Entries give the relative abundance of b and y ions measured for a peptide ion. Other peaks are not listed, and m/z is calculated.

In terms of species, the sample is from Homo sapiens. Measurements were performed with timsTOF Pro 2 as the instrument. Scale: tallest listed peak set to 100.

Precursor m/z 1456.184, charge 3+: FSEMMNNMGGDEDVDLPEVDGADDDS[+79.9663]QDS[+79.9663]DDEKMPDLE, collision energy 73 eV
261.145,55 y_2;
364.150,44 b_3;
473.224,100 y_4;
604.265,54 y_5;
626.231,35 b_5;
732.360,20 y_6;
740.274,19 b_6;
751.274,25 y_12++;
854.317,28 b_7;
861.402,19 y_7;
976.429,28 y_8;
985.358,29 b_8;
1042.379,26 b_9;
1091.456,14 y_9;
1099.401,24 b_10;
1128.856,35 y_19++;
1178.390,49 y_20++;
1214.427,13 b_11;
1242.911,42 y_21++;
1258.454,22 y_10;
1291.438,50 y_22++;
1343.470,7 b_12;
1347.980,54 y_23++;
1373.481,35 y_11;
1405.493,6 y_24++;
1458.497,21 b_13;
1557.565,31 b_14;
1672.592,15 b_15;
1691.597,36 y_30++;
1757.118,15 y_31++;
1783.565,39 y_14;
1785.676,29 b_16;
1882.729,6 b_17;
1898.592,6 y_15;
1947.664,6 b_34++

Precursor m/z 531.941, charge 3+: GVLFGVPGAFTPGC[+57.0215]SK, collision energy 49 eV
394.175,54 y_3;
417.250,44 b_4;
451.197,63 y_4;
548.250,100 y_5;
649.297,25 y_6;
796.366,73 y_7;
798.451,59 b_9;
924.424,24 y_9

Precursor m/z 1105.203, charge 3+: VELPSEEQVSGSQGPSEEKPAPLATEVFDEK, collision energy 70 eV
229.118,100 b_2;
276.155,13 y_2;
342.202,23 b_3;
391.182,22 y_3;
439.255,12 b_4;
526.269,10 y_9++;
526.287,4 b_5;
538.251,52 y_4;
574.795,11 y_10++;
610.314,17 y_11++;
637.319,28 y_5;
655.330,21 b_6;
658.840,12 y_12++;
722.888,15 y_13++;
766.362,25 y_6;
784.372,11 b_7;
787.409,14 y_14++;
851.930,10 y_15++;
867.409,14 y_7;
912.431,15 b_8;
938.447,23 y_8;
943.973,11 y_17++;
972.483,15 y_18++;
999.469,14 b_19++;
1011.499,16 b_9;
1036.513,12 y_19++;
1051.531,8 y_9;
1080.029,9 y_20++;
1083.513,2 b_21++;
1098.531,8 b_10;
1108.540,12 y_21++;
1148.583,29 y_10;
1152.056,17 y_22++;
1155.553,8 b_11;
1201.590,13 y_23++;
1219.620,8 y_11;
1242.585,7 b_12;
1265.619,13 y_24++;
1274.624,10 b_25++;
1316.673,12 y_12;
1330.140,11 y_25++;
1339.146,5 b_26++;
1370.643,7 b_13;
1388.680,6 b_27++;
1394.662,9 y_26++;
1427.665,7 b_14;
1438.178,4 y_27++;
1444.768,6 y_13;
1486.704,37 y_28++;
1519.728,13 b_29++;
1543.246,16 y_29++;
1573.811,4 y_14;
1607.767,13 y_30++;
1740.792,2 b_17;
1789.885,11 y_16;
1869.835,9 b_18;
1943.960,2 y_18;
1997.930,9 b_19

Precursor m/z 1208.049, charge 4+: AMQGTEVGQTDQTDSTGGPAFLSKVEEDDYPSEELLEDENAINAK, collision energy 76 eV
218.150,60 y_2;
331.143,33 b_3;
332.193,100 y_3;
445.277,70 y_4;
516.314,40 y_5;
558.780,38 y_10++;
615.322,35 y_11++;
630.357,36 y_6;
717.324,41 b_7;
759.400,39 y_7;
774.345,45 b_8;
836.407,39 y_15++;
874.427,60 y_8;
902.404,26 b_9;
917.939,36 y_16++;
1003.451,34 b_10;
1003.469,59 y_9;
1116.553,61 y_10;
1118.478,20 b_11;
1162.008,38 y_20++;
1229.637,33 y_11;
1319.106,39 y_23++;
1347.584,23 b_13;
1358.680,45 y_12;
1383.132,38 b_27++;
1449.182,40 y_25++;
1462.611,34 b_14;
1498.159,27 b_29++;
1533.227,50 y_27++;
1574.754,34 y_14;
1579.691,30 b_30++;
1650.691,8 b_16;
1671.733,24 b_32++;
1741.802,23 y_32++;
1764.734,34 b_18;
1857.318,15 b_35++;
1913.860,16 b_36++

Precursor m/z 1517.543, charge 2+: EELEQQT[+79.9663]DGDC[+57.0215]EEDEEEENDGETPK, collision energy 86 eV
244.166,38 y_2;
259.092,36 b_2;
345.213,77 y_3;
372.177,58 b_3;
531.277,100 y_5;
629.278,24 b_5;
646.304,38 y_6;
757.336,34 b_6;
760.347,48 y_7;
889.390,20 y_8;
1225.426,26 b_10;
1276.518,43 y_11;
1385.456,41 b_11;
1391.544,15 y_12;
1520.587,19 y_13;
1643.542,19 b_13;
1887.611,15 b_15

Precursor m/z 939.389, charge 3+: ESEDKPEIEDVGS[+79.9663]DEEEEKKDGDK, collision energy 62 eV
217.082,12 b_2;
262.140,19 y_2;
295.127,9 b_5++;
319.161,91 y_3;
345.693,21 y_6++;
346.124,11 b_3;
408.175,8 b_7++;
410.214,16 y_7++;
434.188,72 y_4;
461.151,21 b_4;
474.735,20 y_8++;
539.257,12 y_9++;
562.283,100 y_5;
586.751,17 b_10++;
589.246,29 b_5;
603.778,12 y_10++;
636.286,12 b_11++;
661.291,22 y_11++;
686.299,14 b_6;
690.378,47 y_6;
744.791,5 y_12++;
748.295,5 b_13++;
773.301,10 y_13++;
815.342,14 b_7;
819.421,57 y_7;
822.835,21 y_14++;
870.330,19 b_15++;
880.349,12 y_15++;
928.426,10 b_8;
934.852,8 b_16++;
944.870,38 y_16++;
948.463,37 y_8;
999.373,13 b_17++;
1001.412,15 y_17++;
1057.468,35 b_9;
1063.894,12 b_18++;
1065.934,10 y_18++;
1077.506,27 y_9;
1114.460,40 y_19++;
1127.942,16 b_19++;
1172.495,27 b_10;
1178.507,18 y_20++;
1191.989,16 b_20++;
1206.548,18 y_10;
1236.021,11 y_21++;
1249.503,11 b_21++;
1271.564,28 b_11;
1278.013,14 b_22++;
1300.542,8 y_22++;
1321.575,4 y_11;
1328.585,2 b_12;
1335.527,13 b_23++;
1545.595,8 y_13;
1610.610,12 b_14;
1644.664,2 y_14;
1739.653,6 b_15;
1868.696,13 b_16;
1888.733,12 y_16;
1997.738,5 b_17

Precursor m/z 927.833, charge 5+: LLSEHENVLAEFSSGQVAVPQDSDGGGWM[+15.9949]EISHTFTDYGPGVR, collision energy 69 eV
175.119,25 y_1;
227.175,23 b_2;
274.187,24 y_2;
314.207,7 b_3;
331.209,21 y_3;
412.201,26 b_7++;
428.262,47 y_4;
461.735,42 b_8++;
485.283,44 y_5;
518.277,24 b_9++;
553.796,28 b_10++;
556.772,6 y_10++;
580.309,41 b_5;
618.317,27 b_11++;
625.302,19 y_11++;
648.346,100 y_6;
691.851,16 b_12++;
709.352,17 b_6;
725.360,23 y_13++;
735.367,18 b_13++;
763.373,24 y_7;
789.881,28 y_14++;
807.394,18 b_15++;
823.394,61 b_7;
863.399,11 y_15++;
864.421,21 y_8;
871.423,29 b_16++;
920.957,18 b_17++;
922.463,82 b_8;
956.438,25 y_16++;
956.476,18 b_18++;
984.949,19 y_17++;
1006.010,3 b_19++;
1011.489,19 y_9;
1013.460,22 y_18++;
1035.547,20 b_9;
1041.971,20 y_19++;
1054.537,3 b_20++;
1099.484,12 y_20++;
1106.584,19 b_10;
1112.537,33 y_10;
1118.566,8 b_21++;
1143.000,20 y_21++;
1176.079,21 b_22++;
1200.514,22 y_22++;
1235.627,25 b_11;
1249.596,13 y_11;
1264.543,3 y_23++;
1305.620,11 b_25++;
1313.069,27 y_24++;
1336.628,15 y_12;
1362.603,15 y_25++;
1382.695,15 b_12;
1447.656,19 y_27++;
1449.712,13 y_13;
1455.681,17 b_28++;
1469.727,8 b_13;
1511.685,14 y_28++;
1556.759,9 b_14;
1578.755,17 y_14;
1583.712,3 y_30++;
1613.781,22 b_15;
1725.790,6 y_15;
1741.839,7 b_16;
1762.307,8 b_33++;
1840.908,3 b_17;
1911.945,3 b_18;
1963.900,3 y_37++

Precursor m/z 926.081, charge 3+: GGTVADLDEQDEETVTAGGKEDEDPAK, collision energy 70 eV
216.098,91 b_3;
218.150,91 y_2;
315.166,57 b_4;
315.203,100 y_3;
386.203,47 b_5;
402.175,39 y_7++;
430.230,40 y_4;
494.733,76 y_9++;
501.230,53 b_6;
523.243,31 y_10++;
558.762,59 y_11++;
559.272,23 y_5;
609.286,93 y_12++;
614.314,25 b_7;
674.299,40 y_6;
709.344,77 y_14++;
729.341,21 b_8;
773.865,69 y_15++;
803.342,59 y_7;
838.386,72 y_16++;
895.900,85 y_17++;
959.929,67 y_18++;
986.443,9 b_10;
987.450,39 b_20++;
988.458,31 y_9;
1024.451,46 y_19++;
1045.480,33 y_10;
1081.964,53 y_20++;
1116.517,22 y_11;
1138.506,57 y_21++;
1196.020,38 y_22++;
1217.564,29 y_12;
1231.520,68 b_24++;
1231.538,67 y_23++;
1281.072,48 y_24++;
1316.633,14 y_13;
1417.681,40 y_14;
1460.602,8 b_14;
1546.723,34 y_15;
1675.766,49 y_16;
1790.793,20 y_17

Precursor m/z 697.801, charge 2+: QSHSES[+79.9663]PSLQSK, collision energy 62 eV
234.145,100 y_2;
353.157,33 b_3;
362.203,10 y_3;
440.189,37 b_4;
475.287,56 y_4;
562.320,39 y_5;
569.231,23 b_5;
659.372,95 y_6;
736.230,16 b_6;
826.371,25 y_7;
955.413,24 y_8;
1033.399,43 b_9;
1042.445,22 y_9;
1161.457,22 b_10;
1179.504,21 y_10

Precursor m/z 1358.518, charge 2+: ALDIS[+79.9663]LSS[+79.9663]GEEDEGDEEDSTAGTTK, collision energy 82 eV
300.155,100 b_3;
349.208,83 y_3;
406.230,92 y_4;
477.267,75 y_5;
578.314,50 y_6;
665.346,74 y_7;
780.354,32 b_7;
780.373,10 y_8;
909.416,31 y_9;
1038.459,50 y_10;
1153.485,47 y_11;
1210.507,17 y_12;
1262.459,27 b_11;
1339.550,9 y_13;
1454.577,38 y_14;
1506.528,35 b_13;
1563.550,13 b_14;
1583.619,47 y_15;
1712.662,21 y_16

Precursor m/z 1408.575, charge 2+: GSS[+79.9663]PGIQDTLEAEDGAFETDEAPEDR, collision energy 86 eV
175.119,34 y_1;
290.146,26 y_2;
419.188,38 y_3;
466.133,24 b_5;
516.241,100 y_4;
579.217,25 b_6;
587.278,32 y_5;
707.276,29 b_7;
716.321,59 y_6;
822.303,15 b_8;
831.348,30 y_7;
923.351,23 b_9;
932.396,51 y_8;
1036.435,18 b_10;
1061.438,24 y_9;
1165.477,33 b_11;
1208.507,60 y_10;
1236.514,20 b_12;
1279.544,6 y_11;
1336.565,31 y_12;
1451.592,5 y_13;
1480.584,25 b_14;
1580.635,19 y_14;
1608.642,5 b_16;
1651.672,24 y_15;
1755.711,18 b_17;
1780.714,11 y_16;
1884.754,11 b_18;
1893.798,6 y_17;
1994.846,12 y_18

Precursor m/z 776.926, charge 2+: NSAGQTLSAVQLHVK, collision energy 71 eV
202.082,80 b_2;
246.181,48 y_2;
273.119,56 b_3;
383.240,91 y_3;
496.324,45 y_4;
559.247,18 b_6;
624.383,58 y_5;
672.331,44 b_7;
723.451,54 y_6;
794.488,61 y_7;
881.520,52 y_8;
994.604,100 y_9;
1095.652,39 y_10;
1280.732,28 y_12;
1307.670,8 b_13;
1351.769,33 y_13

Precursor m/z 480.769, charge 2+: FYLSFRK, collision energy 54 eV
303.214,15 y_2;
311.139,20 b_2;
537.314,16 y_4;
650.398,100 y_5;
813.462,19 y_6;
814.425,14 b_6